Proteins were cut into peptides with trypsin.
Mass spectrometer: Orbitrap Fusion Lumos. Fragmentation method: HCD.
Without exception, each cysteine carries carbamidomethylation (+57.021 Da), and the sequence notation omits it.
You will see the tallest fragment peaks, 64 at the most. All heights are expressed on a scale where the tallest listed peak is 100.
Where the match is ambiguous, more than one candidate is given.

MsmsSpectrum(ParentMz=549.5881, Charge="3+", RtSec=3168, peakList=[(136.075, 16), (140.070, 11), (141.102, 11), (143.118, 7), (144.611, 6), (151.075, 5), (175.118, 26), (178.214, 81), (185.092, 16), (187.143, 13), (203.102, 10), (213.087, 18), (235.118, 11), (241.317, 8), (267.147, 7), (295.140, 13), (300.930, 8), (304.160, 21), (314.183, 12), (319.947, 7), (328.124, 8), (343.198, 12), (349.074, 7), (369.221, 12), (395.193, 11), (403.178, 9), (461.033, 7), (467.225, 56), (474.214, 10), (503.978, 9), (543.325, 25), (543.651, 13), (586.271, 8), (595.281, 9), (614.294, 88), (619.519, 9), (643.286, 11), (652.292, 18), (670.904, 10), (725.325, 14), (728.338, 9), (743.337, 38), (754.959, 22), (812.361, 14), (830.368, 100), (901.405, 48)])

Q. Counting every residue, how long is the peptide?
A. Number of residues: 12.

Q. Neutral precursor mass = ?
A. Evaluating 3 × (m/z − 1.00728) gives 1645.742 Da.

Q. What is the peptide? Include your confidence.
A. ETLCK[+114.0429]ASEFYER
Estimated confidence: 99%
Alternatives: none

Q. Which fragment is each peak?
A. 830.368 is y6, 614.294 is y4, 467.225 is y3, 901.405 is y7, 743.337 is y5, 175.118 is y1, 304.160 is y2, 213.087 is b2-H2O, 652.292 is y9++, 136.075 is immonium Y, 725.325 is y5-H2O, 812.361 is y6-H2O, 314.183 is int(K[+114.0429]A), 643.286 is y9-H2O++, 474.214 is int(CK[+114.0429]A), 203.102 is a2, 403.178 is int(CK[+114.0429]), 728.338 is b5-H2O

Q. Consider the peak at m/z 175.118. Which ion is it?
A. m/z 175.118 = y1; the last residue (R), charge 1+.

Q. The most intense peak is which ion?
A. That's y6 at m/z 830.368, in other words the last 6 residues (SEFYER), charge 1+.

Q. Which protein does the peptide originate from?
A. G-protein-signaling modulator 1 (GPSM1, Q86YR5), residues 183 to 194.